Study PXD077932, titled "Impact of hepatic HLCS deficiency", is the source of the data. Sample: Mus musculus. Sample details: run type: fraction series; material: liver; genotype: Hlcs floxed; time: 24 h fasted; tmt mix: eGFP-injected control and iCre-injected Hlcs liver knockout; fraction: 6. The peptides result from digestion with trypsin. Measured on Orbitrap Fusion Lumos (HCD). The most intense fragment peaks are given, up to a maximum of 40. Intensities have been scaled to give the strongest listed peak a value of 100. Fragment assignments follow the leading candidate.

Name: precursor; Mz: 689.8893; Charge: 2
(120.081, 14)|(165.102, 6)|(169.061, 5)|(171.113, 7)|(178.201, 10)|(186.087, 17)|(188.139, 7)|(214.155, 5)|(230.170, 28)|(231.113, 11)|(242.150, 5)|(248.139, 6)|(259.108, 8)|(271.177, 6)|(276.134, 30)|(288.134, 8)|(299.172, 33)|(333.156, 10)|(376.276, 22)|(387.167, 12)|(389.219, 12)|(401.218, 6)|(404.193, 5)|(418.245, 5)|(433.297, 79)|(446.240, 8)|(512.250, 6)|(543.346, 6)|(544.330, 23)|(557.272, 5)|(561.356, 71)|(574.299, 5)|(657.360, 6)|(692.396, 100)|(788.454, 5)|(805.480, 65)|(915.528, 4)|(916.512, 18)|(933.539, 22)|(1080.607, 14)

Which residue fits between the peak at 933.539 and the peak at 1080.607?
The gap is 147.068, which matches phenylalanine (F), residue mass 147.068.

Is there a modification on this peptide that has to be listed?
Affirmative: a TMT 6/10/11-plex tag on K10.

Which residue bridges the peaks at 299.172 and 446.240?
gap=147.068; residue=phenylalanine (F); residue mass=147.068

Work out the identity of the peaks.
mz,ion
376.28,y1
433.30,y2
561.36,y3
692.40,y4
805.48,y5
933.54,y6
1080.61,y7
171.11,b2
299.17,b3
446.24,b4
574.30,b5
543.35,y3-H2O
544.33,y3-NH3
788.45,y5-NH3
916.51,y6-NH3
557.27,b5-NH3
271.18,a3
418.25,a4
186.09,int. GQ
214.16,int. QL-CO
242.15,int. QL
248.14,int. QF-CO
276.13,int. QF
333.16,int. GQF
389.22,int. FQL
404.19,int. QFQ
120.08,imm(F)
230.17,cleaved tag

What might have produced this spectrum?
IGQFQLMQGK(+229.16)
Assignment confidence: high
Also possible: none in contention

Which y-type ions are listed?
y1, y2, y3, y4, y5, y6 and y7.

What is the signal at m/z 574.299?
The ion b5 gives the peak at m/z 574.299; it corresponds to the first 5 residues (IGQFQ), charge 1+.

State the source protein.
Isovaleryl-CoA dehydrogenase, mitochondrial (Ivd, Q9JHI5), residues 317 to 326.